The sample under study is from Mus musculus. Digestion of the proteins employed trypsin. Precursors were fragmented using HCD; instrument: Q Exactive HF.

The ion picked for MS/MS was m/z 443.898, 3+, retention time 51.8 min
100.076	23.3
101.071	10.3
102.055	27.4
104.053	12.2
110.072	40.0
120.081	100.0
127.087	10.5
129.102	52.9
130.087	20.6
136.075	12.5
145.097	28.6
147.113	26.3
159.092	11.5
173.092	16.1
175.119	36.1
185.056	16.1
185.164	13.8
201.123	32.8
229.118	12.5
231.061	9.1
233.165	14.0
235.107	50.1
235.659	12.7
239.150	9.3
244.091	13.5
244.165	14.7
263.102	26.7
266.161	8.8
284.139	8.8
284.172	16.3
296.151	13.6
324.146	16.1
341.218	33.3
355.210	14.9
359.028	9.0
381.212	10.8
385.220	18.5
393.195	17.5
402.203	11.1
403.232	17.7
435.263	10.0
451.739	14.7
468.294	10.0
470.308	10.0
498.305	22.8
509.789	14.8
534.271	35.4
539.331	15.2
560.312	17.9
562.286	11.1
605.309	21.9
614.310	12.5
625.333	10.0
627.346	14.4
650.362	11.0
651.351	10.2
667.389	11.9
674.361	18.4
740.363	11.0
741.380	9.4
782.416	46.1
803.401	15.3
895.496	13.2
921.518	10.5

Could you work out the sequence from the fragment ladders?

The 3+ precursor at m/z 443.898 corresponds to a neutral mass of 1328.672 Da.

y-ion ladder, read starting at the C-terminus, from H2O plus a proton (19.018):
y1 147.113: +128.095 = K
y2 284.172: +137.059 = H
y3 355.210: +71.038 = A
y4 468.294: +113.084 = L/I
y5 539.331: +71.037 = A
y6 667.389: +128.058 = Q
y7 782.416: +115.027 = D
y8 895.496: +113.080 = L/I
Remainder from the last y ion to MH+: 434.18 = unidentified residues

Result: [gap 434.18]LDQALAHK, incomplete where a mass is shown. L stands for leucine or isoleucine, which have the same mass.

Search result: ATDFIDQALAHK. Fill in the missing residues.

Gap 434.18 -> ATDF (434.180)
Whole peptide: calculated 1328.672 Da, measured 1328.672.

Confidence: very strong, 99%
What each peak is: [(101.07, "imm Q"), (110.07, "imm H"), (120.08, "imm F"), (129.10, "y1-18"), (130.09, "y1-17"), (145.10, "a2"), (147.11, "y1"), (173.09, "b2"), (266.16, "y2-18"), (284.17, "y2"), (355.21, "y3"), (468.29, "y4"), (539.33, "y5"), (650.36, "y6-17"), (667.39, "y6"), (782.42, "y7"), (895.50, "y8")]